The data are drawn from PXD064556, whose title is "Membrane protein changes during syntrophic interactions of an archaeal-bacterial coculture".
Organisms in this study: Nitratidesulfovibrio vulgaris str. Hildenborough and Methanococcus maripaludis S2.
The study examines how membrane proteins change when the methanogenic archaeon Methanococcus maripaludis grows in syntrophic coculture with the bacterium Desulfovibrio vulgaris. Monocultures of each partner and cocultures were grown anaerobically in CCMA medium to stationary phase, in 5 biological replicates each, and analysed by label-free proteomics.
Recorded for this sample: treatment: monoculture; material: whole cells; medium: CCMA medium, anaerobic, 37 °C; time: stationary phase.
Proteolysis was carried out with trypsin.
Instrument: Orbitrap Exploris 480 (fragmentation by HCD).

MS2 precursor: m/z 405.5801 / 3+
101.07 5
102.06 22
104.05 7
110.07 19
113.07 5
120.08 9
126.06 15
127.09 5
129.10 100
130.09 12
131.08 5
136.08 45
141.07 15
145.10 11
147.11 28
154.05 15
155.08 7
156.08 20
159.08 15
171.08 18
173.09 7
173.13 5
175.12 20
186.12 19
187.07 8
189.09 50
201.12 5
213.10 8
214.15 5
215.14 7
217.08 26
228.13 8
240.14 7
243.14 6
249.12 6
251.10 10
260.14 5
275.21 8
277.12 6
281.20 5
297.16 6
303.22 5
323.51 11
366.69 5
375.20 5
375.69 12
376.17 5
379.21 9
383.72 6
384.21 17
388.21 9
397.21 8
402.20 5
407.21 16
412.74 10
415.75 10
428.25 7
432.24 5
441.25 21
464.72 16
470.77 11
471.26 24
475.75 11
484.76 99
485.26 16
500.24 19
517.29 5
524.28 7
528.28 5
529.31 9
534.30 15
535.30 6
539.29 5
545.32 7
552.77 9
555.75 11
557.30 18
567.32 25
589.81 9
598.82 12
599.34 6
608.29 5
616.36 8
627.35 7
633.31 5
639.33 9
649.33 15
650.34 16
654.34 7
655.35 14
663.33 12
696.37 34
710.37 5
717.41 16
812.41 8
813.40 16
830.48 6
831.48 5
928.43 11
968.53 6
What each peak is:
129.10  y1-H2O+
130.09  y1-NH3+
145.10  a2+
147.11  y1+
155.08  b2-H2O+
173.09  b2+
186.12  y2-H2O+
415.75  y8++
528.28  y5-NH3+
545.32  y5+
717.41  y7+
830.48  y8+
Putative peptide: ATIVLATRNAGK
Chance of being right: 0.90
Runners-up: none found
Error: +3.5 ppm
Share of listed intensity explained: 17%
Bond coverage: 5 of 11
Protein: dITP/XTP pyrophosphatase (DVU_3154, Q726F4)
Location: 4-15
Neutral mass: 1213.718 Da
Stretches of unproven order: A1-T2, I3-V4, A6-T7, R8-G11